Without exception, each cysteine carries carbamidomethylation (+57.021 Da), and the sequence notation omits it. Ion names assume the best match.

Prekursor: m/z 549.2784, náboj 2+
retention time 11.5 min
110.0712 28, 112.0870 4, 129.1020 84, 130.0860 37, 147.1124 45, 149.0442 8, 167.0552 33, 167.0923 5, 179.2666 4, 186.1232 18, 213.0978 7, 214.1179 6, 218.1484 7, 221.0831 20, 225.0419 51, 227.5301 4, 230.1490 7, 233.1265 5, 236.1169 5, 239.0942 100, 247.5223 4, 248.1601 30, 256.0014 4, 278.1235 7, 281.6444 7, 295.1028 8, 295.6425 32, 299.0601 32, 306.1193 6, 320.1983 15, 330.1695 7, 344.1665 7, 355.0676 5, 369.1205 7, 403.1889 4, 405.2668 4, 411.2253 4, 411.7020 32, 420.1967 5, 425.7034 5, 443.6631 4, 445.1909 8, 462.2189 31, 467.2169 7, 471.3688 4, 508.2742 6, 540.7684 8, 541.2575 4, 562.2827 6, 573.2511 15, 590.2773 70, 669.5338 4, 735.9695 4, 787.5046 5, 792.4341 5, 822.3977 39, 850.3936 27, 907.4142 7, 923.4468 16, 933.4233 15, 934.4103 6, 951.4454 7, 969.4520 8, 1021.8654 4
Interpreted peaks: 129.1020 is y1-H2O | 590.2773 is b5 | 147.1124 is y1 | 822.3977 is a7 | 130.0860 is y1-NH3 | 295.6425 is b5(2+) | 462.2189 is b4 | 248.1601 is y2 | 110.0712 is H immonium | 850.3936 is b7 | 923.4468 is a8 | 573.2511 is b5-NH3 | 933.4233 is b8-H2O | 540.7684 is p-NH3(2+) | 445.1909 is b4-NH3 | 951.4454 is b8 | 344.1665 is b6(2+) | 467.2169 is b8-H2O(2+) | 230.1490 is y2-H2O | 278.1235 is a3 | 934.4103 is b8-NH3 | 306.1193 is b3 | 508.2742 is y4 | 562.2827 is a5 | 425.7034 is b7(2+) | 792.4341 is y6 | 411.2253 is y3 | 112.0870 is R-NH3 immonium
Rank 1: (pyro)-QGHRQPYTK - very high
Theoretical neutral mass: 1096.5414 Da
Matched intensity: 56%
Bond coverage: 6 of 8
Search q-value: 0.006
Source protein: Large ribosomal subunit protein bL21 (rplU, P26908)
Organism: Bacillus subtilis
Measured neutral mass: 1096.542 Da
Residues the ladder does not order: Q1-H3

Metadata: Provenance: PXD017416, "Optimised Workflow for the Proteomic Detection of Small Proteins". The sample is from Bacillus subtilis subsp. subtilis str. 168. Recorded for this sample: strain: 168 trp+; material: cells (intracellular proteins); extract: Lys-C digest; method: Q Exactive, HCD. Fragmentation was carried out by HCD.